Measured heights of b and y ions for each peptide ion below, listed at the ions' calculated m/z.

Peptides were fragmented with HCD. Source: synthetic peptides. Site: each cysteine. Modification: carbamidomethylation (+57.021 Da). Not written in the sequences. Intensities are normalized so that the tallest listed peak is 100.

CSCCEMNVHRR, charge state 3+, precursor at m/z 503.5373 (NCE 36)
175.1190[90%] = y1+,
248.0699[17%] = b2+,
341.1988[16%] = y5++,
406.7190[27%] = y6++,
471.2403[11%] = y7++,
551.2557[100%] = y8++,
631.2710[73%] = y9++,
674.7870[84%] = y10++

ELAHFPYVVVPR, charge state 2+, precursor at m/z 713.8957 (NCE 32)
175.1190[2%] = y1+,
243.1339[4%] = b2+,
272.1717[7%] = y2+,
314.1711[1%] = b3+,
371.2401[3%] = y3+,
415.2502[1%] = y7++,
451.2299[20%] = b4+,
470.3085[3%] = y4+,
479.2451[1%] = b8++,
488.7844[1%] = y8++,
557.3138[6%] = y9++,
569.3770[2%] = y5+,
592.8324[3%] = y10++,
598.2984[13%] = b5+,
649.3744[1%] = y11++,
695.3511[1%] = b6+,
732.4403[4%] = y6+,
829.4930[100%] = y7+,
858.4145[1%] = b7+,
957.4828[1%] = b8+,
976.5615[34%] = y8+,
1056.5513[1%] = b9+,
1113.6204[5%] = y9+,
1155.6198[1%] = b10+,
1184.6575[3%] = y10+

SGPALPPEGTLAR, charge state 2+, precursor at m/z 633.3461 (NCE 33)
145.0608[1%] = b2+,
175.1190[2%] = y1+,
242.1135[10%] = b3+,
246.1561[1%] = y2+,
313.1506[21%] = b4+,
372.2060[4%] = y7++,
420.7323[17%] = y8++,
426.2347[10%] = b5+,
460.2878[1%] = y4+,
477.2744[1%] = y9++,
517.3093[5%] = y5+,
523.2875[1%] = b6+,
561.3193[1%] = y11++,
646.3519[2%] = y6+,
743.4046[8%] = y7+,
806.4043[1%] = b9+,
840.4574[100%] = y8+,
953.5414[6%] = y9+,
1024.5786[1%] = y10+,
1121.6313[1%] = y11+

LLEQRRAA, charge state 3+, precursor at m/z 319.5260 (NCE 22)
161.0921[1%] = y2+,
227.1754[1%] = b2+,
301.1801[7%] = y5++,
317.1932[1%] = y3+,
365.7014[42%] = y6++,
422.2434[100%] = y7++